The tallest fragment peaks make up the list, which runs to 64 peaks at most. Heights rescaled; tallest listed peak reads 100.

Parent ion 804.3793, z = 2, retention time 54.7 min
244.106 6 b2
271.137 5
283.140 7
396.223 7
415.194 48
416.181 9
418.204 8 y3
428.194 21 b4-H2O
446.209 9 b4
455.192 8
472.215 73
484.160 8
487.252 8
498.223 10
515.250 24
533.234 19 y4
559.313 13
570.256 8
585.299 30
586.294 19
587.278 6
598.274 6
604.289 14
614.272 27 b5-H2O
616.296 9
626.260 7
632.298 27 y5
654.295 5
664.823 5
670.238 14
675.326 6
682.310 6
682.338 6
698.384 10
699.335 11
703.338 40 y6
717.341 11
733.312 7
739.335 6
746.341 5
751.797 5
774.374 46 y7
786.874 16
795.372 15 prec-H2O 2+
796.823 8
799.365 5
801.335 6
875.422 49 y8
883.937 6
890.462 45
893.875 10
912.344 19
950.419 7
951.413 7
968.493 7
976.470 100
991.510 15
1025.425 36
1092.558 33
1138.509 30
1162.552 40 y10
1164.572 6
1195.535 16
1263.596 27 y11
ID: GWTTWTTAAVDNER (very strong, 99%)
PTMs: none
Chemical formula: C70H102N20O24
Precursor mass error: +4.0 ppm
Explained intensity: 30%
Cleavages seen: 9 of 13
Precursor neutral mass: 1606.744 Da

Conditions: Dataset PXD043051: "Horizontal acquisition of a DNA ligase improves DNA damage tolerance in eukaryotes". Derived from Adineta vaga. Conditions of this sample: material: whole animal soluble protein extract. The proteins had been digested by trypsin. Spectra from timsTOF Pro.